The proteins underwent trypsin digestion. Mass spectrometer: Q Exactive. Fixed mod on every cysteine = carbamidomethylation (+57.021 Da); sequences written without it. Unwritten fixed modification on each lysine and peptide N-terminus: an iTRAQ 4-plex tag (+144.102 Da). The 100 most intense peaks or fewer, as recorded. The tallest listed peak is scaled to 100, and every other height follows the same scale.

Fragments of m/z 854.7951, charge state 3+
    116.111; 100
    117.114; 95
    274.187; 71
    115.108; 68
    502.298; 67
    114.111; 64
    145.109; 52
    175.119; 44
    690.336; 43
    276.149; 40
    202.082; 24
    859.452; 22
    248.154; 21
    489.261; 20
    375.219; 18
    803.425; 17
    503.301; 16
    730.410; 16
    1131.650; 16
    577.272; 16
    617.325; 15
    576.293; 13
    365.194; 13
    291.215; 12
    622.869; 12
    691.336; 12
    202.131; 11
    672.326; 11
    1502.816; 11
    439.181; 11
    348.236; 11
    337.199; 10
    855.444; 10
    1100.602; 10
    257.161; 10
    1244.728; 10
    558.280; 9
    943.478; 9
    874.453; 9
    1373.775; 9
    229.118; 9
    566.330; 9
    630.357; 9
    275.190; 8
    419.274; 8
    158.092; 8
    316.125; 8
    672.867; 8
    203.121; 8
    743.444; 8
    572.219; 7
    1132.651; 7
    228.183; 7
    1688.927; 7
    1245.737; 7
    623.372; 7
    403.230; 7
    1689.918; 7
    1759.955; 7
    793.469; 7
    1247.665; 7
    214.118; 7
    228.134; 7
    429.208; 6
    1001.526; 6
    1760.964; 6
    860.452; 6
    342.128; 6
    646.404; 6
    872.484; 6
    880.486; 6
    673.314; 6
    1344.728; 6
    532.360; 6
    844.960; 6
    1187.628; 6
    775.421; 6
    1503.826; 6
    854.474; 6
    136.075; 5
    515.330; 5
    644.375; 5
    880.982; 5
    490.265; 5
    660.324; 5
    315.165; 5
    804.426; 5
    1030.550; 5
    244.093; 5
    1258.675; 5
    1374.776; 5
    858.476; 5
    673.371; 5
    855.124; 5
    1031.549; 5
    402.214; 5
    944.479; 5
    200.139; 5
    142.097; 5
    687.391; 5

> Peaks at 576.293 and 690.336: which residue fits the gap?
Taking the difference yields 114.043, in agreement with asparagine (N), residue mass 114.043.

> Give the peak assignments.
y1 +R = 175.119, y2 +V = 274.187, y3 +E = 403.230, y4 +V = 502.298, y5 +D = 617.325, y6 +I = 730.410, y7 +E = 859.452, y8 +K = 1131.650, y8^2 = 566.330, y9 +L = 1244.728, y9^2 = 622.869, y10 +E = 1373.775, y10^2 = 687.391, y11 +E = 1502.816, y13 +SV = 1688.927, y13^2 = 844.960, y14 +A = 1759.955, y14^2 = 880.486, b1 +M = 276.149, b2 +V = 375.219, b3 +N = 489.261, b4 +S = 576.293, b5 +N = 690.336, b6 +L = 803.425, b7 +A = 874.453, y1-17 = 158.092, y2-17 = 257.161, b4-18 = 558.280, b5-18 = 672.326, b5-17 = 673.314, b8-18 = 943.478, a1 = 248.154, a6 = 775.421, internal NL-28 = 200.139, internal NS = 202.082, internal VN = 214.118, internal NL = 228.134, internal VE = 229.118, internal SNL = 315.165, internal NSN = 316.125, internal NSNL = 429.208, internal ELK = 515.330, internal KEID = 630.357, internal EELK = 644.375, tag ion = 145.109, reporter = 114.111, reporter = 115.108, reporter = 116.111, reporter = 117.114, y2+i = 275.190, b3+i = 490.265, y4+i = 503.301, y9^2+i = 623.372, b5+i = 691.336, b6+i = 804.426, y7+i = 860.452, y14^2+i = 880.982, b8-18+i = 944.479, y8+i = 1132.651, y9+i = 1245.737, y10+i = 1374.776, y11+i = 1503.826, y13+i = 1689.918, y14+i = 1760.964

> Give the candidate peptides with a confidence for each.
* MVNSNLASVEELKEIDVEVR 0.99

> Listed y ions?
y1, y2, y3, y4, y5, y6, y7, y8, y9, y10, y11, y13 and y14.